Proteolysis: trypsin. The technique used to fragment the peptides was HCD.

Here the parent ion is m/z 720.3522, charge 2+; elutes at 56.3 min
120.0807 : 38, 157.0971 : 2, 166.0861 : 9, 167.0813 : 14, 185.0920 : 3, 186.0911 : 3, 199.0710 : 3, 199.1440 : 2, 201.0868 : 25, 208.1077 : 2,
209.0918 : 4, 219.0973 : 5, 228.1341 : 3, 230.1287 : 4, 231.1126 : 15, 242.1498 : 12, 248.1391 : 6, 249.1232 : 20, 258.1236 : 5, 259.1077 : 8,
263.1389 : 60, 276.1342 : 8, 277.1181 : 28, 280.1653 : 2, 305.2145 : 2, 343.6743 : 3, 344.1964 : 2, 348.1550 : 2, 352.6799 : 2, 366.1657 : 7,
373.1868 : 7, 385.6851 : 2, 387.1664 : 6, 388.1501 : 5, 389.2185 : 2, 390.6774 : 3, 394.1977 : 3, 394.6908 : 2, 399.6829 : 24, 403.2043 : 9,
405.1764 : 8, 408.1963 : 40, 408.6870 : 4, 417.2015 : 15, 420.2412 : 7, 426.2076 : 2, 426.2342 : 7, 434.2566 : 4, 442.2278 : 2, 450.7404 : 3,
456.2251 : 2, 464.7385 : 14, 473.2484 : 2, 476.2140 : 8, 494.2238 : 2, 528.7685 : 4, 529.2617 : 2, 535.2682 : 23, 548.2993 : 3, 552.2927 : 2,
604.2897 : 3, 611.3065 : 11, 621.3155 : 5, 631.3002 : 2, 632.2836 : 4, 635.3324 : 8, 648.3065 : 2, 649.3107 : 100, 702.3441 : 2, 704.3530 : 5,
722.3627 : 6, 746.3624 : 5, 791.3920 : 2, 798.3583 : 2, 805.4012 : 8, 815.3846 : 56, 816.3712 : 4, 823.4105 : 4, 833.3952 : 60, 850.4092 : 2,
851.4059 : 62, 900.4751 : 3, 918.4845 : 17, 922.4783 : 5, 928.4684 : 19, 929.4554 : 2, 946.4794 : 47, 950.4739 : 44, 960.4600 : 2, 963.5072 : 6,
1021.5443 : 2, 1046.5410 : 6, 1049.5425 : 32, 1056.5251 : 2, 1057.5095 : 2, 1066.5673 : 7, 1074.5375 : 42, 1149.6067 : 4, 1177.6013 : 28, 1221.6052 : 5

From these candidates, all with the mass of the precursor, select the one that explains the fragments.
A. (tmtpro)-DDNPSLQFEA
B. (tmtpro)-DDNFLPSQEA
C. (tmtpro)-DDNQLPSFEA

Answer: A, (tmtpro)-DDNPSLQFEA. The matched b and y ions number 12 for A, 6 for B and 8 for C.

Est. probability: 0.99
Assigned peaks: y2 at 219.0973, y3 at 366.1657, y4 at 494.2238, y7 at 791.3920, b1 at 420.2412, b2 at 535.2682, b3 at 649.3107, b4 at 746.3624, b5 at 833.3952, b6 at 946.4794, b7 at 1074.5375, b8 at 1221.6052, y2-H2O at 201.0868, y3-H2O at 348.1550, y4-H2O at 476.2140, b3-H2O at 631.3002, b3-NH3 at 632.2836, b5-H2O at 815.3846, b5-NH3 at 816.3712, b6-H2O at 928.4684, b6-NH3 at 929.4554, b7-H2O at 1056.5251, b7-NH3 at 1057.5095, a3 at 621.3155, a5 at 805.4012, a6 at 918.4845, a7 at 1046.5410, int. PS-CO at 157.0971, int. PS-H2O at 167.0813, int. PS at 185.0920, int. LQ at 242.1498, int. QF-CO at 248.1391, int. FE-CO at 249.1232, int. FE-H2O at 259.1077, int. QF at 276.1342, int. FE at 277.1181, int. QFE-H2O at 387.1664, int. LQF at 389.2185, int. QFE at 405.1764, int. PSLQ at 426.2342, int. PSLQFE at 702.3441, imm. F at 120.0807, tag ion at 305.2145